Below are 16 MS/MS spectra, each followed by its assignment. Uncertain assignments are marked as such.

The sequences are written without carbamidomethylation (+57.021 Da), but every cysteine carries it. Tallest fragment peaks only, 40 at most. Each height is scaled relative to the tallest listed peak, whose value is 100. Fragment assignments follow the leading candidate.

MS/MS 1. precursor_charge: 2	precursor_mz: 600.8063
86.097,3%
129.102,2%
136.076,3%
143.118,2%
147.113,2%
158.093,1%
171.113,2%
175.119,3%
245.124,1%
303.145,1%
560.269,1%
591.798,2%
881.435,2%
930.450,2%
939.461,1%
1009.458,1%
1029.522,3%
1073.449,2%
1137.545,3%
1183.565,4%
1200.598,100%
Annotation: 86.097 -> imm L/I, 136.076 -> imm Y, 158.093 -> y1-NH3, 175.119 -> y1, 245.124 -> y2-NH3, 303.145 -> b2-NH3, 591.798 -> parent-H2O^2+, 881.435 -> y7, 939.461 -> b7, 1009.458 -> b8-NH3, 1200.598 -> parent
Assignment: YRE[Methyl]FESISR (prob. 20%) / YREFE[Methyl]SISR (prob. 20%)
The site of the modification is ambiguous.

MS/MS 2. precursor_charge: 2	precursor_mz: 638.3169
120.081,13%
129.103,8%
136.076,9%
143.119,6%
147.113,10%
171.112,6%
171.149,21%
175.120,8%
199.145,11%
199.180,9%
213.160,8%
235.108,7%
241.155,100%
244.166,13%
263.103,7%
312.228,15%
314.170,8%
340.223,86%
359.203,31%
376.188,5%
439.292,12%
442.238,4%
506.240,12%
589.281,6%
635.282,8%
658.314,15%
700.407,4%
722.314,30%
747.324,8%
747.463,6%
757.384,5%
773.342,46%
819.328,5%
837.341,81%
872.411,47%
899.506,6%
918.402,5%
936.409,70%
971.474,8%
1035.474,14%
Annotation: 171.149 -> int VV-CO, 175.120 -> y1, 199.145 -> int VV, 213.160 -> a2, 241.155 -> b2, 312.228 -> a3, 314.170 -> int VVD, 340.223 -> b3, 359.203 -> y3, 439.292 -> b4, 442.238 -> y4-CH4SO, 506.240 -> y4, 635.282 -> y5, 658.314 -> y6-CH4SO, 722.314 -> y6, 773.342 -> y7-CH4SO, 819.328 -> y7-H2O, 837.341 -> y7, 872.411 -> y8-CH4SO, 918.402 -> y8-H2O, 936.409 -> y8, 971.474 -> y9-CH4SO, 1035.474 -> y9
Assignment: [Formyl]-IVVVDSEM[Oxidation]PSR (prob. 90%)
Theoretical neutral mass: 1274.6177 Da
Mass error: +1.2 ppm
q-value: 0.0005

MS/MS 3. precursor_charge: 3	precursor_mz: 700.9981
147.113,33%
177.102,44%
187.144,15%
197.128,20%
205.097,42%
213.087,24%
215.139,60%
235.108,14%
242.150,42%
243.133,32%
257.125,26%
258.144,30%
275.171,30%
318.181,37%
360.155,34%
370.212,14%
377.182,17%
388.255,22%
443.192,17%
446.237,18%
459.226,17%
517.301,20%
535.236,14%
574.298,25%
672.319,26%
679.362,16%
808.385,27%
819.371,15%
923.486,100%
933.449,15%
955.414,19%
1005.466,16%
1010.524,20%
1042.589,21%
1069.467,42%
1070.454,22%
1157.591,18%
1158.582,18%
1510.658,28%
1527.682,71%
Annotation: 147.113 -> y1, 177.102 -> a2, 205.097 -> b2, 213.087 -> int PD, 215.139 -> int EI-CO, 242.150 -> int LQ, 243.133 -> int EI, 257.125 -> int QQ, 258.144 -> y2-NH3, 275.171 -> y2, 318.181 -> b3, 360.155 -> int PDF, 370.212 -> int LQQ, 388.255 -> y3, 446.237 -> b4, 459.226 -> int PDFV, 517.301 -> y4, 535.236 -> y8^2+, 574.298 -> b5, 808.385 -> y6, 819.371 -> y13-H2O^2+, 933.449 -> b8, 955.414 -> y7, 1005.466 -> y8-CH4SO, 1069.467 -> y8, 1510.658 -> y12-NH3, 1527.682 -> y12
Assignment: GFLQQPDFVNM[Oxidation]M[Dioxidation]QEIQK (prob. 90%)
Theoretical neutral mass: 2099.9656 Da
Mass error: +3.3 ppm
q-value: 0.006

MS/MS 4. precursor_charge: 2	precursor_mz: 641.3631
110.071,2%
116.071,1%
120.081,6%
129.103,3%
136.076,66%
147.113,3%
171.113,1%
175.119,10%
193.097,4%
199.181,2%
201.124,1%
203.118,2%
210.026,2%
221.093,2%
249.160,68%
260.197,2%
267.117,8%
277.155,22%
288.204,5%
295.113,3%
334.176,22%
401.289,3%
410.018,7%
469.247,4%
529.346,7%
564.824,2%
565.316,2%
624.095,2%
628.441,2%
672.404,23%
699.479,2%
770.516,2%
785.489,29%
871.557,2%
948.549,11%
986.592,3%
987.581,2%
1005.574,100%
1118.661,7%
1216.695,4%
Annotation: 136.076 -> imm Y, 171.113 -> int LG, 175.119 -> y1, 193.097 -> int GY-CO, 221.093 -> int GY, 249.160 -> a2, 277.155 -> b2, 288.204 -> y2, 334.176 -> b3, 401.289 -> y3, 529.346 -> y4, 672.404 -> y5, 785.489 -> y6, 948.549 -> y7, 1005.574 -> y8, 1118.661 -> y9
Assignment: YLGYLE[Methyl]QLLR (prob. 90%)
Theoretical neutral mass: 1280.7129 Da
Mass error: -1.0 ppm
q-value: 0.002
Protein: Alpha-S1-casein (CSN1S1, P02662)

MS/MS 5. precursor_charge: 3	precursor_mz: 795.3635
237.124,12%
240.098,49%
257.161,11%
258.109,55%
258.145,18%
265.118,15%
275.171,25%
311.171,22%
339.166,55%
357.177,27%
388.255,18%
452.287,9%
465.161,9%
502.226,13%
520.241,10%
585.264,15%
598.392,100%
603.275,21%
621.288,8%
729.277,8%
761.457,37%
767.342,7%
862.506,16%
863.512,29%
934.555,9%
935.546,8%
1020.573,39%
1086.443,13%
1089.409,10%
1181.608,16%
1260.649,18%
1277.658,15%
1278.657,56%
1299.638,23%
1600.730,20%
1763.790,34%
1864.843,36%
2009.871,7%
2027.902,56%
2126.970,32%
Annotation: 237.124 -> int YT-CO, 240.098 -> b2-H2O, 257.161 -> y2-H2O, 258.109 -> b2, 258.145 -> y2-NH3, 265.118 -> int YT, 275.171 -> y2, 339.166 -> b3-H2O, 357.177 -> b3, 388.255 -> y3, 452.287 -> int PLIQ, 502.226 -> b4-H2O, 520.241 -> b4, 598.392 -> y5, 603.275 -> b5-H2O, 621.288 -> b5, 761.457 -> y6, 862.506 -> y7, 1020.573 -> y9, 1089.409 -> b9-H2O, 1277.658 -> y11, 1600.730 -> y14, 1763.790 -> y15, 1864.843 -> y16, 2027.902 -> y17, 2126.970 -> y18
Assignment: EQVYTYADDPCSATYPLIQK with a sodium ion in place of a proton (+21.982 Da); the site is not settled (prob. 90%)

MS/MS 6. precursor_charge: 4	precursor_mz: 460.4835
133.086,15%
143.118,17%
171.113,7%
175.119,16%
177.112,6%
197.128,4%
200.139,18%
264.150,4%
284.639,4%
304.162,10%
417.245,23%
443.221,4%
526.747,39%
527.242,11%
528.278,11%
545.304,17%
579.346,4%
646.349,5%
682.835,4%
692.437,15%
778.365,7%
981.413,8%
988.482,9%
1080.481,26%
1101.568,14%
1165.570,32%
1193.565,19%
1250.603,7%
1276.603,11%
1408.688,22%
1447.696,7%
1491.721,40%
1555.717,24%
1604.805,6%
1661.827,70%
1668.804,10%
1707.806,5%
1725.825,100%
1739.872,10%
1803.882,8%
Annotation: -
Assignment: no confident match

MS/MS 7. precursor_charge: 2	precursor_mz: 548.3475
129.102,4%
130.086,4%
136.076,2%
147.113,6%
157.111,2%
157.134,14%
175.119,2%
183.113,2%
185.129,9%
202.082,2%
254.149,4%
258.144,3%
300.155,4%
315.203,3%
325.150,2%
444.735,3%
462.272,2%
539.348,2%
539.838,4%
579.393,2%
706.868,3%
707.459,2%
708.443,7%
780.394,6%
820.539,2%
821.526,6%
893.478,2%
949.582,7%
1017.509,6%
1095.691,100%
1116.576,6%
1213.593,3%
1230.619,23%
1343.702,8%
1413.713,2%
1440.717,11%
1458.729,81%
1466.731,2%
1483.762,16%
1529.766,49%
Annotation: 129.102 -> y1-H2O, 130.086 -> y1-NH3, 147.113 -> y1, 258.144 -> y2-NH3, 539.348 -> parent-H2O^2+, 539.838 -> parent-NH3^2+, 579.393 -> b5, 708.443 -> b6, 821.526 -> b7, 949.582 -> b8, 1095.691 -> parent
Assignment: RPLVLQ[Deamidated]LQK (prob. 50%) / RPLVLQLQ[Deamidated]K (prob. 25%)
The site of the modification is ambiguous.

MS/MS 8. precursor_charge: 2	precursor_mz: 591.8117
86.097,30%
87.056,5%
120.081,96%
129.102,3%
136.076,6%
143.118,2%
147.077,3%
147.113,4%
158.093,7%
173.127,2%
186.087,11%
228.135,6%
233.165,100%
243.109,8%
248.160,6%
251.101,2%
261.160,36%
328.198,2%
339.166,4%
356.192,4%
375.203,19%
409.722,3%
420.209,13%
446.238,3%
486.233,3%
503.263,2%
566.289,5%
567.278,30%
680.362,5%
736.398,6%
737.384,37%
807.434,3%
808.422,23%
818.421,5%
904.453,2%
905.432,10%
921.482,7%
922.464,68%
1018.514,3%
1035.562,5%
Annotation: 86.097 -> imm L/I, 87.056 -> imm N, 120.081 -> imm F, 129.102 -> y1-H2O, 147.113 -> y1, 158.093 -> int NA-CO, 186.087 -> int NA, 228.135 -> int LN, 233.165 -> a2, 243.109 -> int NAG, 248.160 -> y2, 261.160 -> b2, 356.192 -> int LNAG, 375.203 -> b3, 420.209 -> y4, 446.238 -> b4, 486.233 -> b5-NH3, 503.263 -> b5, 567.278 -> y5, 680.362 -> y6, 737.384 -> y7, 808.422 -> y8, 904.453 -> y9-H2O, 905.432 -> y9-NH3, 922.464 -> y9
Assignment: FLNAGIFGS[Formyl]TK (prob. 85%)
Theoretical neutral mass: 1181.6081 Da
Mass error: +0.7 ppm
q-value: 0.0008
Protein: Phenylalanine ammonia-lyase 1 (PAL1, P35510)

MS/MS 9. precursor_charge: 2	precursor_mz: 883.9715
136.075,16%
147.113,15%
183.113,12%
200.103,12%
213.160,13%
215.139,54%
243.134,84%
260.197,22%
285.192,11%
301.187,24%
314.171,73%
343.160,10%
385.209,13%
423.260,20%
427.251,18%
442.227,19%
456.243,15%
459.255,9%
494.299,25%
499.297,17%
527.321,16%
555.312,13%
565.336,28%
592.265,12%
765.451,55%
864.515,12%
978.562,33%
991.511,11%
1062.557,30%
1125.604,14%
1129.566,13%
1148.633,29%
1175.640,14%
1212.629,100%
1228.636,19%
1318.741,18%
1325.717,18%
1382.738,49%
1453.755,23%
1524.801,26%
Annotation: 136.075 -> imm Y, 147.113 -> y1, 200.103 -> int AAG, 215.139 -> a2, 243.134 -> b2, 260.197 -> y2, 314.171 -> b3, 343.160 -> int E[Methyl]AAG, 385.209 -> b4, 423.260 -> y3, 442.227 -> b5, 494.299 -> y4, 527.321 -> a6, 555.312 -> b6, 565.336 -> y5, 765.451 -> y7, 864.515 -> y8, 978.562 -> y9, 1125.604 -> y10, 1148.633 -> y11-CH4SO, 1212.629 -> y11, 1318.741 -> y13-CH4SO, 1325.717 -> y12, 1382.738 -> y13, 1453.755 -> y14, 1524.801 -> y15
Assignment: VE[Methyl]AAGLSM[Oxidation]NVSLAAYLK (prob. 90%)
Theoretical neutral mass: 1765.9284 Da
Mass error: +0.0 ppm
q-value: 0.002

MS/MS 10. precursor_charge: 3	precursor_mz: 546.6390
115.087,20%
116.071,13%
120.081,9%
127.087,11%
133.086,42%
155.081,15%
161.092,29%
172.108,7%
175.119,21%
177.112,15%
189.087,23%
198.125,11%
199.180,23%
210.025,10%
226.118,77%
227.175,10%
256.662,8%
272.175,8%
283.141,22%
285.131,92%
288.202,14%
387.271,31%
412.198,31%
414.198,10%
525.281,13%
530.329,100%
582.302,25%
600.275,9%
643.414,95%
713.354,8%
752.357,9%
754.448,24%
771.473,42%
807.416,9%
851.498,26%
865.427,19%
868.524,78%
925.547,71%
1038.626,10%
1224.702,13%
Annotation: 127.087 -> int GP-CO, 155.081 -> int GP, 161.092 -> a2, 175.119 -> y1, 189.087 -> b2, 198.125 -> int PQ-CO, 226.118 -> int PQ, 256.662 -> y4-H2O^2+, 283.141 -> int GPQ, 288.202 -> y2, 387.271 -> y3, 412.198 -> int PQW, 414.198 -> b4, 525.281 -> int PQWL, 530.329 -> y4, 582.302 -> int PQWLG, 600.275 -> b5, 643.414 -> y5, 713.354 -> b6, 754.448 -> y6-NH3, 771.473 -> y6, 851.498 -> y7-NH3, 868.524 -> y7, 925.547 -> y8, 1038.626 -> y9, 1224.702 -> y10
Assignment: TSPQWLGPQIE[Methyl]VIR (prob. 90%)
Theoretical neutral mass: 1636.8937 Da
Mass error: +0.9 ppm
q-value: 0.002

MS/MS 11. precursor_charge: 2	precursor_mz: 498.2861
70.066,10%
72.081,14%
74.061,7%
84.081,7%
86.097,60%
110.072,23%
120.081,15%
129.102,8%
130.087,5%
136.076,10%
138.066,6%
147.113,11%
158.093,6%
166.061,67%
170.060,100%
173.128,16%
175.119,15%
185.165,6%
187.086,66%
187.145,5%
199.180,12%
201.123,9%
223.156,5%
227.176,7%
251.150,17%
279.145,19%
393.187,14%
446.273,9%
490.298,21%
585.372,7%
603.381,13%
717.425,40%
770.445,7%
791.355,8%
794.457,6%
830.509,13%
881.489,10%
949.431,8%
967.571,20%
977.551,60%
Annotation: 74.061 -> imm T, 86.097 -> imm L/I, 110.072 -> imm H, 138.066 -> a1, 158.093 -> y1-NH3, 166.061 -> b1, 175.119 -> y1, 251.150 -> a2, 279.145 -> b2, 393.187 -> b3, 490.298 -> y4, 585.372 -> y5-H2O, 603.381 -> y5, 717.425 -> y6, 830.509 -> y7
Assignment: [Formyl]-HLNITLTR (prob. 90%)
Theoretical neutral mass: 994.5560 Da
Mass error: +1.7 ppm
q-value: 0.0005

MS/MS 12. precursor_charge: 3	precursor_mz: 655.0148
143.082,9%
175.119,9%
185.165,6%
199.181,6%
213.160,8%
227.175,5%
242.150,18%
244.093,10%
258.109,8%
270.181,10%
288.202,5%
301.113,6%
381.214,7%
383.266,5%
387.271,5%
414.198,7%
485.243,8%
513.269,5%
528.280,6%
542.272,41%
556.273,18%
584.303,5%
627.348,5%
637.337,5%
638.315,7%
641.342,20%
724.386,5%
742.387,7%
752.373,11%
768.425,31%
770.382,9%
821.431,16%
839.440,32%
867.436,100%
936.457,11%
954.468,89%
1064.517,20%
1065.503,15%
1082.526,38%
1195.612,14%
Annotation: 143.082 -> b2, 175.119 -> y1, 185.165 -> int LV-CO, 199.181 -> int IL-CO, 213.160 -> int LV, 227.175 -> int IL, 242.150 -> int LQ, 244.093 -> int DQ, 258.109 -> b3, 270.181 -> int GLV, 301.113 -> int DQG, 383.266 -> int GLVI, 414.198 -> int DQGL, 528.280 -> a6, 542.272 -> y4, 556.273 -> b6, 637.337 -> b7-H2O, 638.315 -> b7-NH3, 641.342 -> y5, 752.373 -> y6-H2O, 768.425 -> b8, 770.382 -> y6, 867.436 -> y7, 936.457 -> y8-H2O, 954.468 -> y8, 1064.517 -> y9-H2O, 1065.503 -> y9-NH3, 1082.526 -> y9, 1195.612 -> y10
Assignment: AADQGLVILQSPT[Formyl]VGYFR (prob. 70%) / AADQGLVILQS[Formyl]PTVGYFR (prob. 20%)
The site of the modification is ambiguous.

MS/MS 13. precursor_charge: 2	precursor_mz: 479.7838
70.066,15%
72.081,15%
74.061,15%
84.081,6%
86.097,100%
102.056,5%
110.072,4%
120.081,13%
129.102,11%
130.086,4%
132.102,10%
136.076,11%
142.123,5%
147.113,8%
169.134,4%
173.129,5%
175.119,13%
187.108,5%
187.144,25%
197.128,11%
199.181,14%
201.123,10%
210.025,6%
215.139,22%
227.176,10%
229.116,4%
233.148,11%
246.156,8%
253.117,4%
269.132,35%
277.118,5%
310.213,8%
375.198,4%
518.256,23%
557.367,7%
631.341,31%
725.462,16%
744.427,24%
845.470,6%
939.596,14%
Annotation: 74.061 -> imm T, 86.097 -> imm L/I, 102.056 -> imm E, 175.119 -> y1, 187.144 -> a2, 197.128 -> b2-H2O, 199.181 -> int II-CO, 215.139 -> b2, 227.176 -> int II, 246.156 -> y2, 310.213 -> b3-H2O, 375.198 -> y3, 518.256 -> y4, 631.341 -> y5, 744.427 -> y6, 845.470 -> y7
Assignment: LTIIE[Methyl]EAR (prob. 65%) / LTIIEE[Methyl]AR (prob. 20%)
The site of the modification is ambiguous.

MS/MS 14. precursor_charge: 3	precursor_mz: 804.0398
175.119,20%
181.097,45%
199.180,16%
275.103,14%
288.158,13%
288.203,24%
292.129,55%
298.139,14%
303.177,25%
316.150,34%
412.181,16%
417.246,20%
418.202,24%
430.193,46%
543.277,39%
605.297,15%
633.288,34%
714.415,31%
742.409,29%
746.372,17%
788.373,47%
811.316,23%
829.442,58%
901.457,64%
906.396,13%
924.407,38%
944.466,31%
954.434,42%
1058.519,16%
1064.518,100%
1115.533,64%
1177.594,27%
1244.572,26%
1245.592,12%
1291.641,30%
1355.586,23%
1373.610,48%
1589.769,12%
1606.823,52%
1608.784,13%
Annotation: 175.119 -> y1, 275.103 -> b2-NH3, 288.203 -> y2, 292.129 -> b2, 417.246 -> y3, 633.288 -> int PDGSYL, 742.409 -> y6, 811.316 -> b7, 829.442 -> y7, 906.396 -> b8-H2O, 924.407 -> b8, 944.466 -> y8, 1058.519 -> y9, 1115.533 -> y10, 1244.572 -> y11, 1373.610 -> y12
Assignment: YQPDGSYLIEEGNDSPS[Formyl]LELR (prob. 45%) / YQPDGSYLIEEGNDS[Formyl]PSLELR (prob. 40%)
The site of the modification is ambiguous.

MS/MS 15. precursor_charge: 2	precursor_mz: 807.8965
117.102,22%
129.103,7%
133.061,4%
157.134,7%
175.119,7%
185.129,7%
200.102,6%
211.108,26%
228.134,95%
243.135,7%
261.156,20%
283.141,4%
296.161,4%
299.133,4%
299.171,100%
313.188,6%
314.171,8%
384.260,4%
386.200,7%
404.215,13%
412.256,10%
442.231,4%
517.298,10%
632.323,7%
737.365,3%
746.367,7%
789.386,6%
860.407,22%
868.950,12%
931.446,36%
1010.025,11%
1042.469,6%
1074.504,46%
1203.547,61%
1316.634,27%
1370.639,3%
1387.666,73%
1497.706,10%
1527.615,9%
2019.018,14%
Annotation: 129.103 -> y1-H2O, 157.134 -> int AL-CO, 185.129 -> int AL, 200.102 -> int QA, 211.108 -> b2-NH3, 228.134 -> b2, 243.135 -> int LE, 261.156 -> y2, 296.161 -> int ALE-H2O, 299.171 -> b3, 313.188 -> int QAL, 314.171 -> int ALE, 384.260 -> a4, 386.200 -> y3-H2O, 404.215 -> y3, 412.256 -> b4, 442.231 -> int QALE, 517.298 -> y4, 632.323 -> y5, 746.367 -> y6, 860.407 -> y7, 931.446 -> y8, 1074.504 -> y9, 1203.547 -> y10, 1316.634 -> y11, 1370.639 -> y12-NH3, 1387.666 -> y12, 1497.706 -> y13-H2O
Assignment: VQALEE[Methyl]ANNDLE[Methyl]NK (prob. 85%)
Theoretical neutral mass: 1613.7897 Da
Mass error: -7.0 ppm
Protein: Keratin, type I cytoskeletal 9 (KRT9, P35527)

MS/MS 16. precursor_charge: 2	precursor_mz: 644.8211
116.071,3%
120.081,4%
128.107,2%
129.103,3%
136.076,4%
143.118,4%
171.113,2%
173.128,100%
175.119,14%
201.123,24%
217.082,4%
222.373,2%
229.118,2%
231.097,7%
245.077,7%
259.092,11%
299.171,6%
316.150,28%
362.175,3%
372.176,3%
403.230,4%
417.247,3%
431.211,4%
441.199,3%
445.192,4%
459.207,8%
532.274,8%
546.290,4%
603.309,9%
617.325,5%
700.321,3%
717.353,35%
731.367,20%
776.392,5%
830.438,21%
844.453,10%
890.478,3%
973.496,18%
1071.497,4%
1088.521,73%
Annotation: -
Assignment: unknown

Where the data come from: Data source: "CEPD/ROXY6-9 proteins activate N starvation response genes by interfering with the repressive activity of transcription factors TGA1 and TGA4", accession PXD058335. Source species: Arabidopsis thaliana. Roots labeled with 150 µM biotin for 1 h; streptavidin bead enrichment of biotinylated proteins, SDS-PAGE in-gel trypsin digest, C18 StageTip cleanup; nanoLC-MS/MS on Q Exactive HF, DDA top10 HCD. Enzymatic digestion was performed using trypsin. The mass spectrometer was Q Exactive HF. Peaks come from MaxQuant's processed lists, in which most multiply charged fragments are given as 1+.